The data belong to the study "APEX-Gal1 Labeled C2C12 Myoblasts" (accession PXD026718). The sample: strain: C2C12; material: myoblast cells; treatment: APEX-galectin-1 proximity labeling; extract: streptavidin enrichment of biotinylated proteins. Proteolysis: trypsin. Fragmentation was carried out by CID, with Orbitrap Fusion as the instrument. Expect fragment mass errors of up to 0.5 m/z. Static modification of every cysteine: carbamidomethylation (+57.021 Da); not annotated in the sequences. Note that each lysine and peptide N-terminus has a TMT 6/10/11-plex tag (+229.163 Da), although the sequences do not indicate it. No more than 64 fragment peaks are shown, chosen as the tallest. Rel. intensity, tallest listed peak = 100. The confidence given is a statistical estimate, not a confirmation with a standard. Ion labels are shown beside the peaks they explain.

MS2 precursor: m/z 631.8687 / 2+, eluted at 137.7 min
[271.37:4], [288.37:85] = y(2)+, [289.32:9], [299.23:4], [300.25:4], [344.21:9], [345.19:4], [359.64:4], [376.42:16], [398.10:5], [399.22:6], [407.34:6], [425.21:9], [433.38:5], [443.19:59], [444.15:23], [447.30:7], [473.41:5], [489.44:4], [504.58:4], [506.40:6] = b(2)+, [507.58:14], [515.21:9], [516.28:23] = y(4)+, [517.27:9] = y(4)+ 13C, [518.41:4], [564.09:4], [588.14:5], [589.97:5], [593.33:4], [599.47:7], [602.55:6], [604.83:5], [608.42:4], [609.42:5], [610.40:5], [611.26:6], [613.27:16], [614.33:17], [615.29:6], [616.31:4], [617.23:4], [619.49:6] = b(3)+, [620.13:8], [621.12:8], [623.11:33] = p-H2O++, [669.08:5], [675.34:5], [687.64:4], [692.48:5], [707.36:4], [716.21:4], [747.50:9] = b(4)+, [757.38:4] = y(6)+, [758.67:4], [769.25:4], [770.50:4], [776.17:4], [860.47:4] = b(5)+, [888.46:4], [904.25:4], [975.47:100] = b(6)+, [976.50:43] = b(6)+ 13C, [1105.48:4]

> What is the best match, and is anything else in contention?
EFLQIDLR
ID confidence: 0.90
Alternatives: n/a

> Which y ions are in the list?
y2, y4 and y6.

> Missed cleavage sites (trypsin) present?
No site was missed.

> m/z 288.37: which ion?
mz=288.37; ion=y(2)+; description=the last 2 residues (LR), charge 1+

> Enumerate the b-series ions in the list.
b2, b3, b4, b5 and b6.